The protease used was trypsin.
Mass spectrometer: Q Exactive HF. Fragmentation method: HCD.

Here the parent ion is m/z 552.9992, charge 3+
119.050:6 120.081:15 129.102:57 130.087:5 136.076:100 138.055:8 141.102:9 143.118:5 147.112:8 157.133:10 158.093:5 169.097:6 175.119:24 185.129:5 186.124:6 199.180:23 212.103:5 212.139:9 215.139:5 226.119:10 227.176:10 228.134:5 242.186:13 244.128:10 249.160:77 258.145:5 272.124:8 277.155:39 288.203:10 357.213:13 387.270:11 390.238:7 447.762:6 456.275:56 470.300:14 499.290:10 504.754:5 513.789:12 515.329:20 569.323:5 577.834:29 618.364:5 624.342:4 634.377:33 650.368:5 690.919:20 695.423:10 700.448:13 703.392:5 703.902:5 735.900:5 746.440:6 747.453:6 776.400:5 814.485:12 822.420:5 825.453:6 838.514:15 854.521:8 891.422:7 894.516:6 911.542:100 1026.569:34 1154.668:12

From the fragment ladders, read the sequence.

Converting the precursor at m/z 552.9992 (3+) to neutral mass gives 1655.976 Da.

y ladder, read from the C-terminal end, beginning with water plus a proton (19.018):
y1 175.119: +156.101 = R
y2 288.203: +113.084 = L/I
y3 387.270: +99.067 = V
y4 515.329: +128.059 = Q
y5 700.448: +185.119 = K(+57.02)
y6 814.485: +114.037 = N
y7 911.542: +97.057 = P
y8 1026.569: +115.027 = D
y9 1154.668: +128.099 = K
From the last y ion to the intact peptide (MH+): 502.32 = a stretch of undetermined residues

From a start of one proton (1.007), the b ions read from the N-terminal end:
b2 277.155: +276.148 = possibly L/I + Y (order not shown)
b3 390.238: +113.083 = L/I
b? 746.440: +356.202 = a stretch of undetermined residues

b 390.238 plus y 1154.668 differs from the neutral mass plus two protons by 113.08 = L/I

The steps fix <276.148>LLKDPNK[Carbamidomethyl]QVLR, where a mass stands for residues that they leave open. Any L could be I.

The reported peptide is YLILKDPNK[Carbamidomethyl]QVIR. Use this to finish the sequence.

YL accounts for the 276.148 gap (calc. 276.147).
Calculated mass 1655.972 Da; observed 1655.976 Da.

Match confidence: 90%
Fragment assignments: {"imm(Y)": 136.076, "y1-NH3": 158.093, "y1": 175.119, "int LI-CO": 199.180, "int PN": 212.103, "int LI": 227.176, "int QV": 228.134, "int LK": 242.186, "int KD": 244.128, "a2": 249.160, "b2": 277.155, "y2": 288.203, "int LKD": 357.213, "y3": 387.270, "b3": 390.238, "y7-NH3++": 447.762, "y7++": 456.275, "int ILKD": 470.300, "y8++": 513.789, "y4": 515.329, "y9-NH3++": 569.323, "y9++": 577.834, "int PNK[Carbamidomethyl]QV": 624.342, "y10++": 634.377, "y11++": 690.919, "y5": 700.448, "b6": 746.440, "y6": 814.485, "y7-NH3": 894.516, "y7": 911.542, "y8": 1026.569, "y9": 1154.668}